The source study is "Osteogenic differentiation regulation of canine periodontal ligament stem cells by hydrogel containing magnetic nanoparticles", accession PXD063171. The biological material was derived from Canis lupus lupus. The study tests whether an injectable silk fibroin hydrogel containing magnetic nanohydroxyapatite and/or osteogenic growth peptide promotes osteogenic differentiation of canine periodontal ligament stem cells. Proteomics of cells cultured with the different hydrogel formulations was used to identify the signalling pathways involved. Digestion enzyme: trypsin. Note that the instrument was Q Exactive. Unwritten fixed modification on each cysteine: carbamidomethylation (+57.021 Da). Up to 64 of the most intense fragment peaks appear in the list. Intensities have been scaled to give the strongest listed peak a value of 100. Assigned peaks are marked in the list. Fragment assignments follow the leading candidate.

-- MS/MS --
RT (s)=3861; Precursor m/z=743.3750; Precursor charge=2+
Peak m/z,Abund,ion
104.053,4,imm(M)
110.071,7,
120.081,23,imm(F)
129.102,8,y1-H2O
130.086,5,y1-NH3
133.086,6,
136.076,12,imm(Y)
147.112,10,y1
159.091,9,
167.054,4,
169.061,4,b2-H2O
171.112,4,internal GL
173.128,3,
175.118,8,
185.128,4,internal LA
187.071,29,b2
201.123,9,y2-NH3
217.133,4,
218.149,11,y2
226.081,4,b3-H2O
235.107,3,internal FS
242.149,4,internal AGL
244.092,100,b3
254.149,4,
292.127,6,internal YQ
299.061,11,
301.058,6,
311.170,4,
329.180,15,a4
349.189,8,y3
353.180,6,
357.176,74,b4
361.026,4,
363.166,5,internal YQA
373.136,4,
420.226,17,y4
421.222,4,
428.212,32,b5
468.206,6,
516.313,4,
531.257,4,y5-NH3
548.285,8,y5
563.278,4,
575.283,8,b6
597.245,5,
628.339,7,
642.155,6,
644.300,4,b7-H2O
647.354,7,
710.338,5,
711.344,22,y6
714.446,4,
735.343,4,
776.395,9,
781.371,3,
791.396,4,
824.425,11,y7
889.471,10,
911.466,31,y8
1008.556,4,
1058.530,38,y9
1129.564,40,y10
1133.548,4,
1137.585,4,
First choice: (fo)-SAGLAFSLYQAMAK, high
Modified residues: formylation on the N-terminus; Molecular formula: C67H104N16O20S; Theoretical neutral mass: 1484.7334 Da; Mass error: +1.4 ppm; Bonds covered: 12 of 13; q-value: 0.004; Protein match: Serpin H1 (SERPINH1, A0A8C0SYC6); Position in protein: 113-126; Species: Canis lupus